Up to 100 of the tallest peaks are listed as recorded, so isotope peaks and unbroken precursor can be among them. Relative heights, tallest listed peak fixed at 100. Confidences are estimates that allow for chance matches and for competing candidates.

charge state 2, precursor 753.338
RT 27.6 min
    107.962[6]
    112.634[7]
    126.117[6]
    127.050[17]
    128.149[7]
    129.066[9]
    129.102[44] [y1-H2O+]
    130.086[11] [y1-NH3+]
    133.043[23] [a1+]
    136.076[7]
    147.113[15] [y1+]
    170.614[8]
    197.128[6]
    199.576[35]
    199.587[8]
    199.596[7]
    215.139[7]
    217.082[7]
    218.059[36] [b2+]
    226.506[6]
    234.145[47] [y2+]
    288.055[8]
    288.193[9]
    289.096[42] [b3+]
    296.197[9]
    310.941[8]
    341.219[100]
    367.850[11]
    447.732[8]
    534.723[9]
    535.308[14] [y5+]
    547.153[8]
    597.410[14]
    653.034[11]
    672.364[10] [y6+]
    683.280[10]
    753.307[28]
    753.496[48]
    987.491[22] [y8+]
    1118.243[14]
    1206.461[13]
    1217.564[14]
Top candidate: C[+57.0215]GATEEWHTTVSK
Match probability: 99%
Formula: C63H96N18O23S
Monoisotopic mass: 1504.6616 Da
Intensity explained: 36%
Protein: Ubiquitin associated protein 2 (A0A5K4F6F3)
Organism: Schistosoma mansoni
Order not fixed by the main ion series: C1-G2, T4-E5, E6-W7, T9-V11

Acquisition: The biological source of the sample is Schistosoma mansoni. Conditions of this sample: material: esophageal fragment; time: adult, 45 days after mouse infection. Proteins were subjected to digestion with trypsin.